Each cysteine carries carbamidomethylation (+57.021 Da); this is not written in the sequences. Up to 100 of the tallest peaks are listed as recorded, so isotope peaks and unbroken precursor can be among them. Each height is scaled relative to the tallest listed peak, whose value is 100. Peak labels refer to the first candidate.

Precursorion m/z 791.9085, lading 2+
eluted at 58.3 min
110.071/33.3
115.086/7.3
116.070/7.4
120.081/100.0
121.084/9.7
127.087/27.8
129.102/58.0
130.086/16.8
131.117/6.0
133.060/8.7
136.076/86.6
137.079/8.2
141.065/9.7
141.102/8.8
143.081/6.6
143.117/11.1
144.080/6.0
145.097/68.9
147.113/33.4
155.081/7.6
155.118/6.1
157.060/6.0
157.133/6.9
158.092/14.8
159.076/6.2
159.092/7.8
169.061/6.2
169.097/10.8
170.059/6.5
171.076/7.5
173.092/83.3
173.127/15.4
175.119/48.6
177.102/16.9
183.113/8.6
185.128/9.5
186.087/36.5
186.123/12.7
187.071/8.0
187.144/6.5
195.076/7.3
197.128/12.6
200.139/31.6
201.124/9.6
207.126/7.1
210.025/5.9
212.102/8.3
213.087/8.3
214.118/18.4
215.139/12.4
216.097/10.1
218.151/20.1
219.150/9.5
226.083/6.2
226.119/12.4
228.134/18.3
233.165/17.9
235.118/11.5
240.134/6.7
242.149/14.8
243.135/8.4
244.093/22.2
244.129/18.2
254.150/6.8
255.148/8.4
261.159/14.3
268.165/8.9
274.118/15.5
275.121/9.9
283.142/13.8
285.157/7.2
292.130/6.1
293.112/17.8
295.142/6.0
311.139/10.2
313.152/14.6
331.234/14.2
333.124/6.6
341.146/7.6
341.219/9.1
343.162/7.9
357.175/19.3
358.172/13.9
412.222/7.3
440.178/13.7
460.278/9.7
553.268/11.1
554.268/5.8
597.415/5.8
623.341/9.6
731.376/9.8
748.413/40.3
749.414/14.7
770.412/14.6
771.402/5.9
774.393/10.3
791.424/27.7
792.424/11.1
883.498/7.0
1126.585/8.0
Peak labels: 147.11: y1 +K | 218.15: y2 +A | 331.23: y3 +I | 460.28: y4 +E | 623.34: y5 +Y | 770.41: y6 +F | 883.50: y7 +I | 1126.59: y9 +NE | 173.09: b2 +TA | 244.13: b3 +A | 358.17: b4 +N | 129.10: y1-H2O | 130.09: y1-NH3 | 200.14: y2-H2O | 201.12: y2-NH3 | 155.08: b2-H2O | 226.12: b3-H2O | 341.15: b4-NH3 | 553.27: b6-H2O | 145.10: a2 | 285.16: internal-ANV | 343.16: internal-VNE | 357.18: internal-NEI | 120.08: imm F | 136.08: imm Y | 121.08: imm F isotope | 137.08: imm Y isotope | 554.27: b6-H2O isotope
Assignment: TAANVNEIFYEIAK
Est. probability: 0.99
Molecular formula: C72H111N17O23
Monoisotopic mass: 1581.8039 Da
Share of listed intensity explained: 44%
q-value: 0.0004
Measured neutral mass: 1581.802 Da

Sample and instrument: The peptides come from proteins digested with trypsin. The method of fragmentation was HCD.